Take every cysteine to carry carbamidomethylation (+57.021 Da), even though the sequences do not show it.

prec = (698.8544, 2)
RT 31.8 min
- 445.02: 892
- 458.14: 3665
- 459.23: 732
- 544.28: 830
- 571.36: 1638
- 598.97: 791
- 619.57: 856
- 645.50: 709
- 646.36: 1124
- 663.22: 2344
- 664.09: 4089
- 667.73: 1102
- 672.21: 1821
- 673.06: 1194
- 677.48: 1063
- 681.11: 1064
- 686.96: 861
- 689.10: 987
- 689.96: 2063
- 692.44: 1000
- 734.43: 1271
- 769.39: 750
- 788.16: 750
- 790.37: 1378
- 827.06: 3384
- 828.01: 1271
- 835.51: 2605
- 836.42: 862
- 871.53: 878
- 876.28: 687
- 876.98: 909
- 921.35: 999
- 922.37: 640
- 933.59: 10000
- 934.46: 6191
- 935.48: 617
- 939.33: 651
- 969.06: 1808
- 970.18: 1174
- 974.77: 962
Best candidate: EGFEVTYLPVDK (probable, 90%)
PTMs: none
Precursor mass error: +1.5 ppm
Bonds covered: 5 of 11
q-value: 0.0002
Measured neutral mass: 1395.694 Da
Ion assignments:
458.14  y(4)
571.36  y(5)
734.43  y(6)
835.51  y(7)
934.46  y(8)
663.22  b(6)
939.33  b(8)
544.28  b(5)-H2O
921.35  b(8)-H2O
689.96  prec-H2O++
459.23  y(4) isotope
836.42  y(7) isotope
922.37  b(8)-H2O isotope
935.48  y(8) isotope

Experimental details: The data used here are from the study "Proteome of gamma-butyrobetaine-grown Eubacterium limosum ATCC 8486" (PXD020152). Sampled organism(s): Eubacterium limosum. The sample: strain: ATCC 8486; genome: CP019962.1; material: cells; treatment: gamma-butyrobetaine as growth substrate; dose: 50 mM; medium: defined anaerobic low salt medium. The sample was digested using trypsin. MS used: Orbitrap Fusion. The fragment scans are low resolution (about ±0.5 m/z).